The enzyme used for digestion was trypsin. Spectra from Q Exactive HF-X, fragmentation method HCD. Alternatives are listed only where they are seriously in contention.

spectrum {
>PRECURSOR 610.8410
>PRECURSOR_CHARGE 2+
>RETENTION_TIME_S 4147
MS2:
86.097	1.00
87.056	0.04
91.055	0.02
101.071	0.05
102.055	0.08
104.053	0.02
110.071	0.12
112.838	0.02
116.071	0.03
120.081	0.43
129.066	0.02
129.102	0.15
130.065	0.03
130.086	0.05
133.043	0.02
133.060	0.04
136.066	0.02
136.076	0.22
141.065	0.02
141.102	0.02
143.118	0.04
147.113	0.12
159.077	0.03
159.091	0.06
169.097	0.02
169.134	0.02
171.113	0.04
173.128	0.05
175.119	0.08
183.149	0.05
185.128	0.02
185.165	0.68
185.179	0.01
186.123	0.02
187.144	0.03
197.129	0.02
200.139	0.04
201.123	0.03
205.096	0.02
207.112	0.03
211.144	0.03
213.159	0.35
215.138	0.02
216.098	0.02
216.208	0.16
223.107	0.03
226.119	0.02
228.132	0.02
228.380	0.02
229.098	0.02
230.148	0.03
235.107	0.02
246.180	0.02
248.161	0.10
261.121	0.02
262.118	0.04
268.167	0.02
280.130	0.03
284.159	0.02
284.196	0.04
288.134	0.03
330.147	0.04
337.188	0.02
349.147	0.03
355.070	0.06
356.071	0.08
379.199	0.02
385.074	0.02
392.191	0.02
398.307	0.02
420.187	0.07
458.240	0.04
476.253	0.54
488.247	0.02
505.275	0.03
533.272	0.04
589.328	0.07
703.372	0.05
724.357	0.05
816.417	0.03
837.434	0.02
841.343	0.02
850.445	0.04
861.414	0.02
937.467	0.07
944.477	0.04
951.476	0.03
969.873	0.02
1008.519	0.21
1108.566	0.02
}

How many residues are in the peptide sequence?
Peptide length = 11 residues.

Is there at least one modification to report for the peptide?
No modifications to list.

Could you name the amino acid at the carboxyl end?
The residue is lysine (K).

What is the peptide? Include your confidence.
IVASFNIPMTK 99%

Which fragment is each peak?
imm(L/I) = 86.097 | imm(N) = 87.056 | imm(M) = 104.053 | imm(F) = 120.081 | y1-18 = 129.102 | y1-17 = 130.086 | internal AS-18 = 141.065 | internal VA-28 = 143.118 | y1 = 147.113 | internal AS = 159.077 | internal VA = 171.113 | internal IP-28 = 183.149 | a2 = 185.165 | internal NI-28 = 200.139 | internal SF-28 = 207.112 | internal IP = 211.144 | b2 = 213.159 | internal NI = 228.132 | internal PM = 229.098 | y2-18 = 230.148 | internal SF = 235.107 | y2 = 248.161 | internal FN = 262.118 | b3 = 284.196 | internal PMT = 330.147 | internal SFN = 349.147 | y3 = 379.199 | internal ASFN = 420.187 | y4-18 = 458.240 | y4 = 476.253 | y5 = 589.328 | y6 = 703.372 | y7 = 850.445 | y8 = 937.467 | y9 = 1008.519

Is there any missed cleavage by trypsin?
No missed cleavages.